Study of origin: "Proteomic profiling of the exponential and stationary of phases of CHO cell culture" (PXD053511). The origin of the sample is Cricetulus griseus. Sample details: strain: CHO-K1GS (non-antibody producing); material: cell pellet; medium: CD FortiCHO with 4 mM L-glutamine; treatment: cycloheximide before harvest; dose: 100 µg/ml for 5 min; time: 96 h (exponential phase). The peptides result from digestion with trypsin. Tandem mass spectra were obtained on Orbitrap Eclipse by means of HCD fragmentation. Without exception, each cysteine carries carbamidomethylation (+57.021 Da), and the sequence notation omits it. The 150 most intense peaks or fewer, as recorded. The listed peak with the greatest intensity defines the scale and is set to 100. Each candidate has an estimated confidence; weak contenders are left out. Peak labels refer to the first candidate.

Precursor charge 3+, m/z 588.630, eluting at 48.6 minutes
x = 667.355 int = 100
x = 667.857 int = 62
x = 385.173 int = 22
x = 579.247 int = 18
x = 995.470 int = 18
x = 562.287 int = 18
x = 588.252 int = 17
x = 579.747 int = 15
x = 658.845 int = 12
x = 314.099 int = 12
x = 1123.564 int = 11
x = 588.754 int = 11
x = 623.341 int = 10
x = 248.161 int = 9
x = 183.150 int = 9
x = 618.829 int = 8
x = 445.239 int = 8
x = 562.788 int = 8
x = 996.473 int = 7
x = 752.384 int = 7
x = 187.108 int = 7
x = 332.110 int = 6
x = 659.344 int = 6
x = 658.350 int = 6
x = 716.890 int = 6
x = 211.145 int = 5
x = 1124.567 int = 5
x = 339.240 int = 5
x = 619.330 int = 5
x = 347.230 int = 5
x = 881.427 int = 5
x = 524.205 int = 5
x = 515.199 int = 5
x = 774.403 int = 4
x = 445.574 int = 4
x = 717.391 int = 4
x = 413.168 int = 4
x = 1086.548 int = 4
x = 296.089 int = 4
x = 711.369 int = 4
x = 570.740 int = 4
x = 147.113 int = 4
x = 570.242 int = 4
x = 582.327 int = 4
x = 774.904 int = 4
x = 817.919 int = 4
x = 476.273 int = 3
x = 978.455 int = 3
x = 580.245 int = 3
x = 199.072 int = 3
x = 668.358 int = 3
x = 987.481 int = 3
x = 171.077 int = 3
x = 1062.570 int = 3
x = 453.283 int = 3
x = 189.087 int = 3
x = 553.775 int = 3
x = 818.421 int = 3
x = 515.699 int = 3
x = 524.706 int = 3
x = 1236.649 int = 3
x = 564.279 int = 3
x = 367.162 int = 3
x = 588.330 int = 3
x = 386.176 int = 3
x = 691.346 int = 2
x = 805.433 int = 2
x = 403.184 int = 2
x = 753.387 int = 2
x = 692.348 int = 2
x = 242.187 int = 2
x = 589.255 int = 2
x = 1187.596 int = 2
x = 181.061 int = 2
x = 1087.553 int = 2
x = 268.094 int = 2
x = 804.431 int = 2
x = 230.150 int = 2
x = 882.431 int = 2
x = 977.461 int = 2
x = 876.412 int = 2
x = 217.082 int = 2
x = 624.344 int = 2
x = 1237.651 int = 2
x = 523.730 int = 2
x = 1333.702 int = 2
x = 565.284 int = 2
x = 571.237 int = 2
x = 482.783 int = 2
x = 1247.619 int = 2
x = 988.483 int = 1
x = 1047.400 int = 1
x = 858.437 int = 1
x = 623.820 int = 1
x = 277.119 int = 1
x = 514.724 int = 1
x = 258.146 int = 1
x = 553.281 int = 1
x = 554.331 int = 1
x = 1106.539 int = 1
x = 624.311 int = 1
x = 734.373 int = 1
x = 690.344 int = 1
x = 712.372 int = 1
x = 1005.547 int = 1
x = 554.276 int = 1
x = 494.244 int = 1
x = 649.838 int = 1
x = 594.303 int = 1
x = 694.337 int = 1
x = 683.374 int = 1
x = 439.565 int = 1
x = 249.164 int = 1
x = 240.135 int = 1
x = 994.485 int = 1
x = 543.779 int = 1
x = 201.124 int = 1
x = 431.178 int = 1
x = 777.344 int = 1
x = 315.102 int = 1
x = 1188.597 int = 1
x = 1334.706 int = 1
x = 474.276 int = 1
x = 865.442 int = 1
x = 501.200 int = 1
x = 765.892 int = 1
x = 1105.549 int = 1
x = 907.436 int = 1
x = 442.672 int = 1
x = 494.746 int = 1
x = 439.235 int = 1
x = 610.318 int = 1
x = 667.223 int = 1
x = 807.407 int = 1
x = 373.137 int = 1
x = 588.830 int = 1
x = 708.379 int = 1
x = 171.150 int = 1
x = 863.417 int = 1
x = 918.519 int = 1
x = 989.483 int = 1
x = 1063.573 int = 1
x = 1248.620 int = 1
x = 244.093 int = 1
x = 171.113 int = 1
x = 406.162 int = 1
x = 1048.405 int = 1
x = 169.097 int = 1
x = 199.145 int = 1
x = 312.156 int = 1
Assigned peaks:
y1	147.113
internal-PL-CO	183.150
a2	189.087
b2-H2O	199.072
internal-VT	201.124
internal-PL	211.145
b2	217.082
y2-H2O	230.150
internal-LK	242.187
internal-NE	244.093
y2	248.161
y2+i	249.164
internal-EF	277.119
internal-DVP	312.156
b3-H2O	314.099
b3-H2O+i	315.102
b3	332.110
internal-PLK	339.240
y3	347.230
internal-NEE	373.137
a4	403.184
internal-EEF	406.162
b4-H2O	413.168
b4	431.178
internal-PLKN	453.283
y4	476.273
y9-H2O²⁺	553.281
y9-NH3²⁺	553.775
y9-NH3²⁺+i	554.276
y9²⁺	562.287
y9²⁺+i	562.788
internal-PLKNE	582.327
y10-NH3²⁺	610.318
y10²⁺	618.829
y10²⁺+i	619.330
y5	623.341
y5+i	624.344
y11-H2O²⁺	658.350
y11-NH3²⁺	658.845
y11-NH3²⁺+i	659.344
y11²⁺	667.355
y11²⁺+i	667.857
y11²⁺+2i	668.358
y12-NH3²⁺	708.379
internal-PLKNEE	711.369
internal-PLKNEE+i	712.372
y12²⁺	716.890
y12²⁺+i	717.391
y6-H2O	734.373
y6	752.384
y6+i	753.387
y13-NH3²⁺	765.892
y13²⁺	774.403
y13²⁺+i	774.904
y14²⁺	817.919
y14²⁺+i	818.421
y7-H2O	863.417
b8-H2O	865.442
y7	881.427
y7+i	882.431
y8-H2O	977.461
b9-H2O	994.485
y8	995.470
y8+i	996.473
y9-H2O	1105.549
y9-NH3	1106.539
y9	1123.564
y9+i	1124.567
y10	1236.649
y10+i	1237.651
y11	1333.702
y11+i	1334.706
Interpretation: ESDVPLKNEEFEVTK
ID confidence: 99%
Not ruled out: none found
Modified residues: none | Calculated mass: 1762.8625 Da | Explained intensity: 66% | Bond coverage: 14 of 14